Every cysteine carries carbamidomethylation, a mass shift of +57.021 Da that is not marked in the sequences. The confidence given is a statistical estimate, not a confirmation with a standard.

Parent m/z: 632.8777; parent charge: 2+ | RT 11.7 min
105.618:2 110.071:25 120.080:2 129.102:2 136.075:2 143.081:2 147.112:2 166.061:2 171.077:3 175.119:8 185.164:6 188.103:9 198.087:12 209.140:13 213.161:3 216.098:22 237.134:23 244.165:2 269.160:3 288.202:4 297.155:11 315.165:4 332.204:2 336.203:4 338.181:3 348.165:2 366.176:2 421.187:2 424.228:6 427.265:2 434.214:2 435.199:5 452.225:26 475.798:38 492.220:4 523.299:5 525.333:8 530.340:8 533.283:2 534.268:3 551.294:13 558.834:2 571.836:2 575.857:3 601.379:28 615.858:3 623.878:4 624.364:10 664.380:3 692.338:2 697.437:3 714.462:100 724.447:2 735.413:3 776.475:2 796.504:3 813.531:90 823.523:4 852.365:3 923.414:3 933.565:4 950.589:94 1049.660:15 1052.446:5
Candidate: NTVHVLAK(gg)LR, 0.99
Modifications: a diglycine remnant of ubiquitin on K8
Formula: C55H97N19O15
Monoisotopic mass: 1263.7412 Da
Backbone bonds with an ion: 9 of 9
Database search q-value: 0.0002
Protein match: Uricase (Uox, P25688)
Organism: Mus musculus
Neutral mass: 1263.741 Da
Order not shown by the fragments: none
Identified fragments: Imm-H (110.071) | y1 (175.119) | a2 (188.103) | b2-18 (198.087) | internal-VH-28 (209.140) | b2 (216.098) | internal-VH (237.134) | y2 (288.202) | b3-18 (297.155) | b3 (315.165) | internal-VHV (336.203) | internal-TVH (338.181) | a4 (424.228) | internal-LAK(gg) (427.265) | b4-18 (434.214) | b4-17 (435.199) | b4 (452.225) | y7^2 (475.798) | a5 (523.299) | y8^2 (525.333) | y3 (530.340) | b5-18 (533.283) | b5-17 (534.268) | b5 (551.294) | y9^2 (575.857) | y4 (601.379) | precursor-18^2 (623.878) | precursor-17^2 (624.364) | b6 (664.380) | y5-17 (697.437) | y5 (714.462) | b7 (735.413) | y6-17 (796.504) | y6 (813.531) | y7-17 (933.565) | y7 (950.589) | y8 (1049.660)
Probable second peptide in the scan: VLEACSIACNK [z=2] - y1 (147.112) | b2 (213.161) | y3 (421.187) | y4 (492.220) | y6 (692.338) | y7 (852.365) | y9 (1052.446)

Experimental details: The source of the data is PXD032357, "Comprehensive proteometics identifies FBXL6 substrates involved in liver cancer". Sample species: Mus musculus. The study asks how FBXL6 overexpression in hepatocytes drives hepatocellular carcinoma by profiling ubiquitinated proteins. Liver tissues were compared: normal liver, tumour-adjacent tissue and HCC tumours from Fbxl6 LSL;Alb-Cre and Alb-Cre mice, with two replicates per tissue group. Recorded for this sample: material: liver tissue; health: tumour-adjacent tissue. Proteins were proteolysed with trypsin. Instrument used: Orbitrap Fusion. Fragmentation used: HCD.